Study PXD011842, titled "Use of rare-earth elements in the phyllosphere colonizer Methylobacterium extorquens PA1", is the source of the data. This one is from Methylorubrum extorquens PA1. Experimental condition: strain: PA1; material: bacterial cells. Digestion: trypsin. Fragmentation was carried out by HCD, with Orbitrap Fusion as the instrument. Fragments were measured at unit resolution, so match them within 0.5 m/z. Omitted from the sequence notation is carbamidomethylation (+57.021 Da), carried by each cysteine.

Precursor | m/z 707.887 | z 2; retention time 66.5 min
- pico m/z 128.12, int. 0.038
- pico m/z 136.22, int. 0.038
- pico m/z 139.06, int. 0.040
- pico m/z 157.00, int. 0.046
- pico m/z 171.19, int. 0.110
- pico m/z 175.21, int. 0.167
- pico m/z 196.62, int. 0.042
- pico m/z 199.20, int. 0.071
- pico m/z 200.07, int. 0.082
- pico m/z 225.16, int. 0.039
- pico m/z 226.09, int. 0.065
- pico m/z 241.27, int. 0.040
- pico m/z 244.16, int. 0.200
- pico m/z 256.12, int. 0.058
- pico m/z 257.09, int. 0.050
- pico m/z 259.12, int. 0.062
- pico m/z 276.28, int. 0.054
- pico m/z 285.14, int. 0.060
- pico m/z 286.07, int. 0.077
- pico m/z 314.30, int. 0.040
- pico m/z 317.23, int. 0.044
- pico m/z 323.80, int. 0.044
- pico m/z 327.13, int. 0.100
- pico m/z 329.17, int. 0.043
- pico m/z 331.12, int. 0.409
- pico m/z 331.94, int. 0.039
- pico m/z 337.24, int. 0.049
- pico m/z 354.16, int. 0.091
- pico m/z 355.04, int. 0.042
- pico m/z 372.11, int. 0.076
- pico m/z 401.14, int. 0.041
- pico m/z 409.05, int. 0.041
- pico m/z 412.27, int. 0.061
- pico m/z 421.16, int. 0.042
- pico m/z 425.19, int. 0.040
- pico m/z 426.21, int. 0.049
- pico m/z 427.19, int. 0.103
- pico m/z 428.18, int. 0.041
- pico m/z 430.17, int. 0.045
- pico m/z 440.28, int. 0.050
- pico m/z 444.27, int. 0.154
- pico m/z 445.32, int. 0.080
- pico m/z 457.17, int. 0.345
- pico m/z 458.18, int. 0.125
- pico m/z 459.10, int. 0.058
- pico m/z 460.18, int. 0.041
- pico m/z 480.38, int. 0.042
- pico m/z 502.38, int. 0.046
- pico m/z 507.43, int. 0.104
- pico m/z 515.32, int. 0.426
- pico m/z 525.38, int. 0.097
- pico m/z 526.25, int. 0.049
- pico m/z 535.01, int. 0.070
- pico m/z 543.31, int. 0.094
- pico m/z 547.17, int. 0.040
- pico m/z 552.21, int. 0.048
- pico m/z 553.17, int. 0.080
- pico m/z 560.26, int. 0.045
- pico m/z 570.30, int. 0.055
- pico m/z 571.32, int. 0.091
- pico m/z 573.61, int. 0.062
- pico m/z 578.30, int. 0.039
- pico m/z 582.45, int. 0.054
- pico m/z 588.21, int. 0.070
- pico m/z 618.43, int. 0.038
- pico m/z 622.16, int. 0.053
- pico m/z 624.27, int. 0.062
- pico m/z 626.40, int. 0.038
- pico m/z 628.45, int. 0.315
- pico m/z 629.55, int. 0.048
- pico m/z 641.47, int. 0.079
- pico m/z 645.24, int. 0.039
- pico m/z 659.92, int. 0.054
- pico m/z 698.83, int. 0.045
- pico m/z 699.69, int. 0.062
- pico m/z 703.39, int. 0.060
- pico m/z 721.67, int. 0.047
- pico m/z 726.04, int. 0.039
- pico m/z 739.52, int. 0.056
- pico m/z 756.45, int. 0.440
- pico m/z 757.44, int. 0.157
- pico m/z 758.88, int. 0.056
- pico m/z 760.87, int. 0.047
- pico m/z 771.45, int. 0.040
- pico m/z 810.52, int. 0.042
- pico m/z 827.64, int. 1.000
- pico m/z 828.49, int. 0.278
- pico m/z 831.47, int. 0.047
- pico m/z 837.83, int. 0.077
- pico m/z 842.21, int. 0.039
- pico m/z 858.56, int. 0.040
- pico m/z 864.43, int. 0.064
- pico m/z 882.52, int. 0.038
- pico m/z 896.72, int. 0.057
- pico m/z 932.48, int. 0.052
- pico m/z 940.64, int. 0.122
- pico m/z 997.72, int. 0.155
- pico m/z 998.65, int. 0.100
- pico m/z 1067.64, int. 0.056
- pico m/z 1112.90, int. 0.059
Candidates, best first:
- ESSNGLAQLALGVR | near certain, 99%
Mods: none
Molecular formula: C59H103N19O21
Explained intensity: 55%
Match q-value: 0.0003
Order not fixed by the main ion series: E1-N4, G12-V13
What each peak is:
175.21	y1
199.20	b2-H2O
200.07	b2-NH3
276.28	a3
286.07	b3-H2O
331.12	y3
401.14	b4-NH3
427.19	y4-NH3
428.18	y4-NH3 isotope
444.27	y4
457.17	b5-H2O
515.32	y5
560.26	a6
570.30	b6-H2O
571.32	b6-NH3
588.21	b6
628.45	y6
629.55	y6 isotope
739.52	y7-NH3
756.45	y7
757.44	y7 isotope
810.52	y8-NH3
827.64	y8
828.49	y8 isotope
882.52	b9-H2O
940.64	y9
997.72	y10
998.65	y10 isotope
1067.64	b11-NH3